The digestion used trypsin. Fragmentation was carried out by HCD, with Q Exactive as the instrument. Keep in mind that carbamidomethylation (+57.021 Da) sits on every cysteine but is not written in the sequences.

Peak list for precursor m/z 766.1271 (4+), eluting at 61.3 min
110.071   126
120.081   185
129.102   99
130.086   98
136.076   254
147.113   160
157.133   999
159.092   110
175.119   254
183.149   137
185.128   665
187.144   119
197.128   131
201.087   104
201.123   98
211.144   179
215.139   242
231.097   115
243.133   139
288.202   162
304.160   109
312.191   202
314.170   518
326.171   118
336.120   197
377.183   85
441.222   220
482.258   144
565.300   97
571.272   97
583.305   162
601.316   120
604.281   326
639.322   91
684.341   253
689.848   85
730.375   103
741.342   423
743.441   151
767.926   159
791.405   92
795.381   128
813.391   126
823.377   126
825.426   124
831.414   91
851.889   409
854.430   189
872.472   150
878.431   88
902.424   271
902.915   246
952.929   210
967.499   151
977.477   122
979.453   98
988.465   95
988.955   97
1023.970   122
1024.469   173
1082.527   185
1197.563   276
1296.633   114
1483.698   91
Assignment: AIEITESSLAAATTGYDAVDDLLHYHER - 0.99
PTMs: none | Elemental formula: C133H205N35O48 | Theoretical neutral mass: 3060.4676 Da | Precursor error: +3.8 ppm | Explained intensity: 67% | Bond coverage: 20 of 27 | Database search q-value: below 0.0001 | Residues the ladder does not order: A1-I2, I4-S8, L9-A10, Y16-D17
Peak annotations: 110.071 imm H | 136.076 imm Y | 157.133 a2 | 175.119 y1 | 185.128 b2 | 187.144 int IT-CO | 197.128 int IT-H2O | 201.123 int SL | 215.139 int IT | 231.097 int TE | 243.133 int IE | 304.160 y2 | 314.170 b3 | 336.120 int GYD | 441.222 y3 | 604.281 y4 | 639.322 b6-H2O | 684.341 y11++ | 741.342 y5 | 813.391 b8-H2O | 823.377 y13++ | 831.414 b8 | 851.889 y14++ | 854.430 y6 | 902.424 y15++ | 952.929 y16++ | 967.499 y7 | 979.453 y17-H2O++ | 988.465 y17++ | 1023.970 y18++ | 1024.469 y18++ 13C | 1082.527 y8 | 1197.563 y9 | 1296.633 y10